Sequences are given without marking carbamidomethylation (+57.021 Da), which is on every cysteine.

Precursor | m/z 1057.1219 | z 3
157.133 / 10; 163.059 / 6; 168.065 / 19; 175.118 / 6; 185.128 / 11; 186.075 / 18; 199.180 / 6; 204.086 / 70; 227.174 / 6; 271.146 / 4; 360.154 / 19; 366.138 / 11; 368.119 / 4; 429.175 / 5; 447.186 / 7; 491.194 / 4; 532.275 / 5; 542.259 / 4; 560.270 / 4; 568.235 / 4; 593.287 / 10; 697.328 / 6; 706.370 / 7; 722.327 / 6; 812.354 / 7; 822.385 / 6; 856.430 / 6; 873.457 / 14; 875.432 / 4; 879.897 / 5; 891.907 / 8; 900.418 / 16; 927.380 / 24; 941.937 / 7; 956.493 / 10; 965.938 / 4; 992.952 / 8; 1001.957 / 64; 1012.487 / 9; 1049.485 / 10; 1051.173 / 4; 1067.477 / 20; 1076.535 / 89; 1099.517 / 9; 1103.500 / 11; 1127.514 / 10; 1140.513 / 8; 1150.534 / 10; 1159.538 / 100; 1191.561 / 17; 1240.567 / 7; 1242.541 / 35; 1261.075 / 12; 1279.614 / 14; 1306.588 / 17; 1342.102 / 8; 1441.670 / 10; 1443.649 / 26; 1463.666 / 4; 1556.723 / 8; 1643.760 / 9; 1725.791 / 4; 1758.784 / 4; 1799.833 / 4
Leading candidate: ALMPFDSLHDDPCLLTN(HexNAc2Hex4)R (high, 90%)
Mods: an N-glycan of composition HexNAc2Hex4 on N17; Molecular formula: C131H209N27O59S2; Mass error: -5.9 ppm; Matched intensity: 52%; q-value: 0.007; Measured neutral mass: 3168.344 Da
Peak assignments: Y1^2 1159.538; ox HexNAc 204.086; b_11 1242.541; ox HexNAc-2H2O 168.065; PFD internal 360.154; ox HexNAc-H2O 186.075; y_15^2 900.418; y_7 873.457; Y2^2 1261.075; y_9 1103.500; ox HexHexNAc 366.138; b_2 185.128; a_2 157.133; b_10 1127.514; a_10 1099.517; b_9 1012.487; y_15-NH3^2 891.907; Y3^2 1342.102; PFDS internal 447.186; y_10 1240.567; y_1 175.118; LL internal 227.174; PFDSLH internal 697.328; LL-CO internal 199.180; y_7-NH3 856.430; b_15 1725.791; PFDSL internal 560.270; y_15 1799.833; y_16^2 965.938; HDD internal 368.119; MPFD internal 491.194; b_8 875.432

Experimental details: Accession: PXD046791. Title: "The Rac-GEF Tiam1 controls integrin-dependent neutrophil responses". Sampled organism(s): Mus musculus. Experimental condition: material: neutrophils; treatment: fMLP; bait GST-Rac1-G15A; extract: GST-Rac1-G15A pull-down, high-pH reversed-phase fractions. enzyme=trypsin. Fragmentation was carried out by HCD, with Orbitrap Fusion Lumos as the instrument.